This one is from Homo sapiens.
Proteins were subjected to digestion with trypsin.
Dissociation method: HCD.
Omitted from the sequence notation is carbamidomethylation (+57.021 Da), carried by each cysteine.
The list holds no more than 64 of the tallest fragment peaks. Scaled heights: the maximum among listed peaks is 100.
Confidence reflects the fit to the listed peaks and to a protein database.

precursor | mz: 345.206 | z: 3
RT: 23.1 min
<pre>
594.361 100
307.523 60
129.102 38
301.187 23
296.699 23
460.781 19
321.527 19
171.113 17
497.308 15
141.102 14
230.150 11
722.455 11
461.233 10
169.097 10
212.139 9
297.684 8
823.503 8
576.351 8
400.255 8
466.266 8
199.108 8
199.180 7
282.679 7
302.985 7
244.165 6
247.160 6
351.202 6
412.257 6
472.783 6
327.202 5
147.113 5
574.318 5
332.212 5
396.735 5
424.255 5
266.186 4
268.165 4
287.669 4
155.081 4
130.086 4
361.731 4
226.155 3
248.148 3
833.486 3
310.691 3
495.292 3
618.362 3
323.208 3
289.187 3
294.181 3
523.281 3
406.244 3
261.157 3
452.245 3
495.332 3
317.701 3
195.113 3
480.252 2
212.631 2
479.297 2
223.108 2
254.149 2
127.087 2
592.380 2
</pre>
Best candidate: [+42.0106]-APTKPPVGPK (confident)
Theoretical neutral mass: 1032.5968 Da
Protein match: ELL-associated factor 1 (EAF1, Q96JC9)
Taxon: Homo sapiens
Neutral mass: 1032.596 Da
Ion assignments: 129.102 = y1-H2O, 130.086 = y1-NH3, 147.113 = y1, 226.155 = y2-H2O, 244.165 = y2, 254.149 = internal-PVG, 294.181 = internal-PPV, 297.684 = y6++, 301.187 = y3, 307.523 = y9+++, 323.208 = internal-KPP, 327.202 = internal-PTK, 351.202 = internal-PPVG, 361.731 = y7++, 400.255 = y4, 412.257 = y8++, 424.255 = internal-PTKP, 460.781 = y9++, 497.308 = y5, 594.361 = y6, 722.455 = y7, 823.503 = y8